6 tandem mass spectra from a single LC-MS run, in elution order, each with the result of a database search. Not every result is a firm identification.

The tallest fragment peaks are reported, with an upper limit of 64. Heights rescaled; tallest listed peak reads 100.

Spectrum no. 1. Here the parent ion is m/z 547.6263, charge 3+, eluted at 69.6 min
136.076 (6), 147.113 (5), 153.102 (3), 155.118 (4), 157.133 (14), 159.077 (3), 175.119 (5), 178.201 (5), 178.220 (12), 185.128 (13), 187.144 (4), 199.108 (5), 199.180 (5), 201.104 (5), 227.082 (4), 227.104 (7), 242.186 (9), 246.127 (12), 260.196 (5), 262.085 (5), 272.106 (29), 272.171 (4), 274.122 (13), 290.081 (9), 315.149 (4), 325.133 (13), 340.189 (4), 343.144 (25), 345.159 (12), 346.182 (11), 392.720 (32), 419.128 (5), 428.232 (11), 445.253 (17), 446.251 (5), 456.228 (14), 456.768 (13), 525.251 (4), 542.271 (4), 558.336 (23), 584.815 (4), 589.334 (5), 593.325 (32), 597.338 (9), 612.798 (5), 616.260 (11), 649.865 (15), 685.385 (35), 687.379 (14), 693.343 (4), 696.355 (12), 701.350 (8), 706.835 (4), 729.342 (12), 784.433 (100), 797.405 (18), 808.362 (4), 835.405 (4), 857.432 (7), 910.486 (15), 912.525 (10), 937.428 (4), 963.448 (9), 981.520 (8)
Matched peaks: 157.133 is int AL-28, 175.119 is y1, 185.128 is int AL, 199.108 is int PE-28, 227.104 is int PE, 242.186 is int LK, 246.127 is int LC(+57.02)-28, 272.106 is b2, 274.122 is int LC(+57.02), 315.149 is a3, 325.133 is b3-18, 340.189 is int PEL, 343.144 is b3, 345.159 is int ALC(+57.02), 346.182 is y3, 392.720 is y7(2+), 428.232 is a4, 445.253 is y4, 456.228 is b4, 456.768 is y8(2+), 542.271 is b9(2+), 558.336 is y5, 584.815 is y10-17(2+), 593.325 is y10(2+), 616.260 is b5, 649.865 is y11(2+), 685.385 is y12(2+), 687.379 is y6, 701.350 is a6, 729.342 is b6, 784.433 is y7, 857.432 is b7, 912.525 is y8
Likeliest peptide: C(+39.99)KALC(+57.02)LKPELVNGR
Assignment confidence: outside chance
Next best: C(+39.99)KALC(+57.02)LKPEIVNGR - outside chance
These differ only by I and L, which have the same mass.

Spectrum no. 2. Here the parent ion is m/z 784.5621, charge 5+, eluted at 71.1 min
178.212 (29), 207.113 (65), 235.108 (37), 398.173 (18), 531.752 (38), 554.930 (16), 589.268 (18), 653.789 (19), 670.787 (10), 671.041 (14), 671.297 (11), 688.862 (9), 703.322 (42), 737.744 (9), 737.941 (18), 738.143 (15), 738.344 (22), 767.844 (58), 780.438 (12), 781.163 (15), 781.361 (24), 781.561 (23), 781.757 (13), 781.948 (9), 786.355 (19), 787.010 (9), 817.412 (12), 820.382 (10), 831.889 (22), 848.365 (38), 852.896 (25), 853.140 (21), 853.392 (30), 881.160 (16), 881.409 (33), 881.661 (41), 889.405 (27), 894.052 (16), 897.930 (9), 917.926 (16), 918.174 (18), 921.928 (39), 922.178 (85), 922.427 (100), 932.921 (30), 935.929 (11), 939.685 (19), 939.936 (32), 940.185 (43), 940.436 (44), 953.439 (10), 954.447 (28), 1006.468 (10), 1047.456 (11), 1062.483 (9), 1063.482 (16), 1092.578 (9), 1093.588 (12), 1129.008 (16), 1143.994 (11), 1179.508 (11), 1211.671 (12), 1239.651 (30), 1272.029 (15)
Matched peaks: 207.113 is a2, 235.108 is b2, 398.173 is b3, 531.752 is y8(2+), 554.930 is y13(3+), 589.268 is y9(2+), 653.789 is y10(2+), 671.297 is y16(3+), 688.862 is b11(2+), 703.322 is y11(2+), 737.744 is y30(5+), 737.941 is y30(5+) isotope, 738.143 is y30(5+) 2nd isotope, 738.344 is y30(5+) 3rd isotope, 767.844 is y12(2+), 780.438 is b6, 781.163 is parent-17(5+), 781.361 is parent-17(5+) isotope, 781.561 is parent-17(5+) 2nd isotope, 781.757 is parent-17(5+) 3rd isotope, 786.355 is y19(3+), 817.412 is b14(2+), 831.889 is y13(2+), 848.365 is y21(3+), 889.405 is y14(2+), 894.052 is y22(3+), 932.921 is y15(2+), 954.447 is b16(2+), 1006.468 is y16(2+), 1062.483 is y8, 1063.482 is y17(2+), 1092.578 is b9, 1129.008 is b19(2+), 1239.651 is b10, 1272.029 is y21(2+)
Likeliest peptide: YAYLLRPSQFHGEAC(+57.02)NFSDKEVEDC(+57.02)VTNRPC(+57.02)R
Assignment confidence: favoured

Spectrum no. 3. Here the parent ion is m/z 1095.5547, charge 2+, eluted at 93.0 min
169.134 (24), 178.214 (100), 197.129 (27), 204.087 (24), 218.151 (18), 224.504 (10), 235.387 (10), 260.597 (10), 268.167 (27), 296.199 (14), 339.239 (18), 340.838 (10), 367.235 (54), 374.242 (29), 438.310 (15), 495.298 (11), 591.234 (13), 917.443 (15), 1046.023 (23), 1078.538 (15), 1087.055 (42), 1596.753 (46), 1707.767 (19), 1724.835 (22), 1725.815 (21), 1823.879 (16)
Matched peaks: 169.134 is a2, 197.129 is b2, 218.151 is y2, 268.167 is int PVA, 296.199 is b3, 339.239 is a4, 367.235 is b4, 374.242 is y4, 917.443 is b9, 1046.023 is y21(2+), 1087.055 is parent-17(2+), 1596.753 is y16, 1823.879 is y18
Likeliest peptide: VPVAVQGEDAVQSLTQGDGVAK with a sodium ion in place of a proton (+21.982 Da) (unlocalised)
Assignment confidence: uncertain

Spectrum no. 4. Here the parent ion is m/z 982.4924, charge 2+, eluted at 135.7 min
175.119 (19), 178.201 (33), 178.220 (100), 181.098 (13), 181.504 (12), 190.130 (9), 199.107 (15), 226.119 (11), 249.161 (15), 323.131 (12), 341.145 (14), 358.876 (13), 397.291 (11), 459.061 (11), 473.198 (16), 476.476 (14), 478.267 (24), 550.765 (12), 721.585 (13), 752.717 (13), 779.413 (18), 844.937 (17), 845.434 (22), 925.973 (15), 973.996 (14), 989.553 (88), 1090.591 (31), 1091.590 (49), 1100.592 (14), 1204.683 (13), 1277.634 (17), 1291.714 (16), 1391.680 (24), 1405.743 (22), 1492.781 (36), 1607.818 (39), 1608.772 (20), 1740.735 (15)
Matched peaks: 175.119 is y1, 973.996 is parent-17(2+), 1091.590 is y9, 1204.683 is y10, 1291.714 is y11, 1405.743 is y12, 1492.781 is y13, 1607.818 is y14
Likeliest peptide: NNKDSNSLTTN(+0.98)IMEILR
Assignment confidence: uncertain

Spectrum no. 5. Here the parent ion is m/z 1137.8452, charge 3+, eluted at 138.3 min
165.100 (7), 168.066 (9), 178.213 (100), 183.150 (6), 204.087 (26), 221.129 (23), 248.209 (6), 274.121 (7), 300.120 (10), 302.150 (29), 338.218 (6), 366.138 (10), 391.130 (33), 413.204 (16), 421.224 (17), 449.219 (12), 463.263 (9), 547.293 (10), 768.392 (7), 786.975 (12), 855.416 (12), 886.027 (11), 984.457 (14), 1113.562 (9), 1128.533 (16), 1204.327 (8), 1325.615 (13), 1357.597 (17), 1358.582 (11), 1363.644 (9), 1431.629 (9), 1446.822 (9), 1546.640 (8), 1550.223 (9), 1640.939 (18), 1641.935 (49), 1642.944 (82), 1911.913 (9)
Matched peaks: 221.129 is a2, 768.392 is y7, 855.416 is y8, 984.457 is y9, 1128.533 is y11, 1357.597 is y25(2+)
Likeliest peptide: TFPGFFPSTFREFASEAESM(+15.99)GSESGTFTNTK with an M+1 precursor
Assignment confidence: uncertain

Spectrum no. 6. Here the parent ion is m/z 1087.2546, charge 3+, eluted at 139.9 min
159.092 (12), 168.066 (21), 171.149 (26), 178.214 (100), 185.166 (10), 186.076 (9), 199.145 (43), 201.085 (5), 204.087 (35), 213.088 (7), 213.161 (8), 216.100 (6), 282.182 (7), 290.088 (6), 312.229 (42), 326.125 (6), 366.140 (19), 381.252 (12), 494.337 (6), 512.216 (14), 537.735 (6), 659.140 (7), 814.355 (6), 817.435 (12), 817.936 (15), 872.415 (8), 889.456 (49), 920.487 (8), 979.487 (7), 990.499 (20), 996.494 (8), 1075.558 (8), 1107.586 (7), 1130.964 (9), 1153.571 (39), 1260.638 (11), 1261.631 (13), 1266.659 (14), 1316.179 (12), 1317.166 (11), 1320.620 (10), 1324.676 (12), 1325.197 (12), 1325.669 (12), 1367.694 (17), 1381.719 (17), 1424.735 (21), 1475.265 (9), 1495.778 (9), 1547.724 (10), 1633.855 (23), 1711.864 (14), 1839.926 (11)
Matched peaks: 171.149 is a2, 185.166 is int VL-28, 199.145 is b2, 213.161 is int VL, 312.229 is b3, 872.415 is y8-17, 889.456 is y8, 990.499 is y9, 1153.571 is y10, 1260.638 is y22(2+), 1266.659 is y11, 1316.179 is y23-17(2+), 1324.676 is y23(2+), 1367.694 is y12, 1424.735 is y25(2+), 1495.778 is y13, 1711.864 is y15, 1839.926 is y16
Likeliest peptide: VVLVSLQSGYLFIQTDKTIYTPGSTVLC(+57.02)R with an M+1 precursor
Assignment confidence: probable
Calculated mass: 3257.7370 Da | Order taken from the database: S5-L6, S8-I13, T15-D16, P22-R29

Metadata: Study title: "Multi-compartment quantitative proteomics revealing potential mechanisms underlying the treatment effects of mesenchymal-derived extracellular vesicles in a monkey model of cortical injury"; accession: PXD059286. Organism: Macaca mulatta. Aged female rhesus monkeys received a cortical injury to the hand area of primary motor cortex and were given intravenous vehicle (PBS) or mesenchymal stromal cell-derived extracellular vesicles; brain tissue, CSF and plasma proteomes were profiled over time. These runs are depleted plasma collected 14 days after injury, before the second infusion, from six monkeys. Experimental condition: material: depleted plasma; health: cortical injury of primary motor cortex; time: 14 days after injury (before second infusion). Digestion enzyme: trypsin. Which instrument and fragmentation? Orbitrap Fusion Lumos and HCD.